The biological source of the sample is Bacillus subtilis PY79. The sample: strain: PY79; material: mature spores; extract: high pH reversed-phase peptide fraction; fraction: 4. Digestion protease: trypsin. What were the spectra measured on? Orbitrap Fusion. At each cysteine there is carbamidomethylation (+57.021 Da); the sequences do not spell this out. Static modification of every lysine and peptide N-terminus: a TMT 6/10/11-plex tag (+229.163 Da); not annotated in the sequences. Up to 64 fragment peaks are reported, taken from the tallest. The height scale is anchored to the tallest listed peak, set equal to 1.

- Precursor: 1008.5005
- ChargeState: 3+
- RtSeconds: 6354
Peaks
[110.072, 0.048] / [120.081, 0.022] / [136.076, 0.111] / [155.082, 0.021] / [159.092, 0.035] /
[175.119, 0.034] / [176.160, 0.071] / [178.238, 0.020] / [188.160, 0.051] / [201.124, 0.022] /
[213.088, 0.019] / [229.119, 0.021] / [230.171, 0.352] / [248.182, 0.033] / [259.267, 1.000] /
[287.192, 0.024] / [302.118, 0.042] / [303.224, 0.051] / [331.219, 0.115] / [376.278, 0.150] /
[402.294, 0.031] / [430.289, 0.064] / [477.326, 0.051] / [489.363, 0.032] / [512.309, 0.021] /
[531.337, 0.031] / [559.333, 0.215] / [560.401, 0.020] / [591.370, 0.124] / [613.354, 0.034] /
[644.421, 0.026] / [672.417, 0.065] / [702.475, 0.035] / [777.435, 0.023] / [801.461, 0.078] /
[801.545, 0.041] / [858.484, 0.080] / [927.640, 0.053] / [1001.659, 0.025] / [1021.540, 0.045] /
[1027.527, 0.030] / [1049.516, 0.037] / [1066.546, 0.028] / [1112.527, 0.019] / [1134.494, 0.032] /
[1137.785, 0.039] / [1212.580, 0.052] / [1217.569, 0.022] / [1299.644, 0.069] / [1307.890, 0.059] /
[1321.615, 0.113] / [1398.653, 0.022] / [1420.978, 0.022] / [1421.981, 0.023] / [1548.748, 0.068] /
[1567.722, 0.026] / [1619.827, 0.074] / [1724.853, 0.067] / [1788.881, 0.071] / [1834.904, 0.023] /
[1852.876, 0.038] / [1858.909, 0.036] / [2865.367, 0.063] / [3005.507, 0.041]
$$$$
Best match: TVEIEGYYDINVWYSYADNTK with a sodium ion in place of a proton (+21.982 Da) (unlocalised) [90%]
Source protein: Spore coat protein E (cotE, P14016); Neutral mass: 3022.480 Da
Marked peaks: 376.278 y1, 477.326 y2, 591.370 y3, 1049.516 y7, 1212.580 y8, 1398.653 y9, 1724.853 y12, 331.219 b1, 430.289 b2, 559.333 b3, 672.417 b4, 801.461 b5, 858.484 b6, 1021.540 b7, 1299.644 b9, 303.224 a1, 402.294 a2, 531.337 a3, 644.421 a4, 136.076 imm. Y, 159.092 imm. W, 230.171 cleaved tag